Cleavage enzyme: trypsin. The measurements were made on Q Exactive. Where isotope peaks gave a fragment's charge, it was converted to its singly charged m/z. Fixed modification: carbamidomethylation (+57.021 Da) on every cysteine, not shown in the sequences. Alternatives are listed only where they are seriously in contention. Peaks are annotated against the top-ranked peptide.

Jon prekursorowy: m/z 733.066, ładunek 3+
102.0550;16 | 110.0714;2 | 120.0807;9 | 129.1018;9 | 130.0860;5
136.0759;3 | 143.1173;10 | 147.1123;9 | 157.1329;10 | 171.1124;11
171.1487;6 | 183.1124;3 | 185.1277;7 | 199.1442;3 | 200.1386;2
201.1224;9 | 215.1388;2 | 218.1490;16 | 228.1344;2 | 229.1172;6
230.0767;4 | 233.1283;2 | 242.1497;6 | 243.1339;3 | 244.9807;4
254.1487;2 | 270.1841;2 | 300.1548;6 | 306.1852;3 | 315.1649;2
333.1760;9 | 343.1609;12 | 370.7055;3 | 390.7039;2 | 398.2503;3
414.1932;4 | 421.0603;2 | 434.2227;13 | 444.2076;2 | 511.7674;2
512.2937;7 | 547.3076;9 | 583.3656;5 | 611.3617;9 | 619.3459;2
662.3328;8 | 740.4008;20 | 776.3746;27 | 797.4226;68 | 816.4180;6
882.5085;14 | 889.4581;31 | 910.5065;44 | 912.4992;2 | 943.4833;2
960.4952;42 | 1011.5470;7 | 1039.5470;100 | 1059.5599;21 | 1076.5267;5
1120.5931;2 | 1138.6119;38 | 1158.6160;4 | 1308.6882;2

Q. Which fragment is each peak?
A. y1+ 147.11, y2+ 218.15, y3+ 333.18, y4+ 434.22, y5+ 547.31, y6+ 662.33, y7+ 776.37, y8+ 889.46, y9+ 960.50, y10+ 1059.56, b3+ 398.25, b4+ 512.29, b5+ 611.36, b5++ 306.19, b6+ 740.40, b6++ 370.71, b7+ 797.42, b8+ 910.51, b9+ 1039.55, b10+ 1138.61, b11++ 619.35, y1-H2O+ 129.10, y1-NH3+ 130.09, y2-H2O+ 200.14, y2-NH3+ 201.12, y3-H2O+ 315.16, b7-NH3++ 390.70, b9-NH3++ 511.77, a5+ 583.37, a8+ 882.51, a9+ 1011.55, int. GI-CO 143.12, int. AI-CO 157.13, int. GI 171.11, int. VV-CO 171.15, int. AI 185.13, int. VV 199.14, int. LT 215.14, int. IN 228.13, int. VE 229.12, int. ND 230.08, int. IQ 242.15, int. IE 243.13, int. EGI 300.15, int. NVE 343.16, int. AIND 414.19, int. NDLT 444.21, imm(E) 102.06

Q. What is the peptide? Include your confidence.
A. RIQNVEGIEVVAINDLTDAK
Estimated confidence: 99%

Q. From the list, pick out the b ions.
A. b3, b4, b5, b6, b7, b8, b9, b10 and b11.

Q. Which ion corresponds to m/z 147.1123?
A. Ion y1+ is the peak at m/z 147.1123: the last residue (K), charge 1+.

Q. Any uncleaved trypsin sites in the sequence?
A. The peptide has 1, after R1.